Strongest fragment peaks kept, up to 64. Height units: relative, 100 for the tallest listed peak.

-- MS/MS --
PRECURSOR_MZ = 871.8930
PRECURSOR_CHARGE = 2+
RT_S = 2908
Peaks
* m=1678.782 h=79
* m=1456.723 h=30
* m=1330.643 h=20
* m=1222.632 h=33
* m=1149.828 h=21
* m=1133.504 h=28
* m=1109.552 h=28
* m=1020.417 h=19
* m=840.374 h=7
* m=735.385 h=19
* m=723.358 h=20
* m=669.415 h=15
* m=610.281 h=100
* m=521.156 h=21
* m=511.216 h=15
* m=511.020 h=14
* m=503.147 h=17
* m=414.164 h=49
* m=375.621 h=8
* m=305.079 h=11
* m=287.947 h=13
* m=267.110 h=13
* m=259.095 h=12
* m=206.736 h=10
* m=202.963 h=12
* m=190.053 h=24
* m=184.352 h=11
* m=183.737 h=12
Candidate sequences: {"(+42.01)-M(+15.99)DSELKEEIPVHEE": "99%"}
Modified residues: acetylation on the N-terminus and oxidation on M1 | Calculated mass: 1741.7716 Da | Matched intensity: 57% | Backbone bonds with an ion: 7 of 13 | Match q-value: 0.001 | Protein: Lipid droplet-associated hydrolase (LDAH, Q9H6V9) | Precursor neutral mass: 1741.771 Da | Residues whose order the peaks leave open: S3-E4, K6-E8, P10-V11, H12-E14
Peak assignments: 190.053 (b1), 259.095 (y2-H2O), 267.110 (internal-HE), 305.079 (b2), 414.164 (y3), 503.147 (b4-H2O), 521.156 (b4), 610.281 (y5), 723.358 (y6), 1020.417 (b8), 1109.552 (y9), 1133.504 (b9), 1222.632 (y10)

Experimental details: Origin (species): Homo sapiens. Sample details: strain: SU-DIPG35; material: cultured cells; health: diffuse intrinsic pontine glioma; medium: tumor stem medium; extract: HLA-A2 peptide pull-down (BB7.2); method: Q Exactive Plus, nanoLC-MS/MS DDA. No protease digestion was performed before the peptides were measured.